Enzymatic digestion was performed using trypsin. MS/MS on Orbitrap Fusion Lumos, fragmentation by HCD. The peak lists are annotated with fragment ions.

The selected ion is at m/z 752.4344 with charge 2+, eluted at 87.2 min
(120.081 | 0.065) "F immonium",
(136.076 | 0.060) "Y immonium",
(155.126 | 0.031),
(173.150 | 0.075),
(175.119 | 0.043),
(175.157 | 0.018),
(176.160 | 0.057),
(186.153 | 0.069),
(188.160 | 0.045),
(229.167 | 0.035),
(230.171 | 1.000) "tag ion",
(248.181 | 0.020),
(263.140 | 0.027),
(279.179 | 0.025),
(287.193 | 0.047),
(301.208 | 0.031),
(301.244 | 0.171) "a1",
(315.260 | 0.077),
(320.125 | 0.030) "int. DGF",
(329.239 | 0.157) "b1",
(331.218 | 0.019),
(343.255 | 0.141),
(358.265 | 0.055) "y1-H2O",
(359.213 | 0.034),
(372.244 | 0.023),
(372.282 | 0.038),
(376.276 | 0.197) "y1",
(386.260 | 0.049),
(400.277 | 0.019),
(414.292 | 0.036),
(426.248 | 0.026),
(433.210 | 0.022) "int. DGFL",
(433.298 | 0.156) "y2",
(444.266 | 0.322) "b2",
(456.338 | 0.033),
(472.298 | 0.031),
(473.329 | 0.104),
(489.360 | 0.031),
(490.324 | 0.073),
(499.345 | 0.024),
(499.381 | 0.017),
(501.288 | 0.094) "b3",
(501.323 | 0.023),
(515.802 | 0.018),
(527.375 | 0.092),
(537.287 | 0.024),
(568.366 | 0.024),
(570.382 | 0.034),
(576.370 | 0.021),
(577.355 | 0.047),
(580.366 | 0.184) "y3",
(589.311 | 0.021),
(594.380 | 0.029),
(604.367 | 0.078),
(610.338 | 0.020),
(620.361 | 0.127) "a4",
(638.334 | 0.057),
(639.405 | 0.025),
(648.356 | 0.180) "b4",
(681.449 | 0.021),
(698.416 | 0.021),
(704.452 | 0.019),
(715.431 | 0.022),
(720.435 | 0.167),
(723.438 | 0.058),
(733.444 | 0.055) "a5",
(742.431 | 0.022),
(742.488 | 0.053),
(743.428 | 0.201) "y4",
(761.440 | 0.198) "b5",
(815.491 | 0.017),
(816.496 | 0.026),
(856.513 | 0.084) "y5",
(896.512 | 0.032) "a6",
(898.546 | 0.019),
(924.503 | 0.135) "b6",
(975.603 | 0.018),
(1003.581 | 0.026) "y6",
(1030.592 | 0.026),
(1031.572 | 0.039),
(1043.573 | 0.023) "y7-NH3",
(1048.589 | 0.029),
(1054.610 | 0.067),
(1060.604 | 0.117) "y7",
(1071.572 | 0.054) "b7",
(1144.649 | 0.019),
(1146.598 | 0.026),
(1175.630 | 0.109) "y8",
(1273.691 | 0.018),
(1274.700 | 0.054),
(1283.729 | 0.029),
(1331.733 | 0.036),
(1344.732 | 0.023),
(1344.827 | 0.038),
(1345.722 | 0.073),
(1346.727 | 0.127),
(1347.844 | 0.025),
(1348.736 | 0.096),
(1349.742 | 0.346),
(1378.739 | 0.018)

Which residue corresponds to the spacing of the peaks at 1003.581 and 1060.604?
Gap 57.023: glycine (G), residue mass 57.021.

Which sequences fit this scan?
{"[+229.1629]-VDGFLYFGK[+229.1629]": "99%"}

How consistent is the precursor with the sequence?
By calculation the m/z is 752.4342, which means an error of +0.2 ppm.

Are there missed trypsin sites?
None present.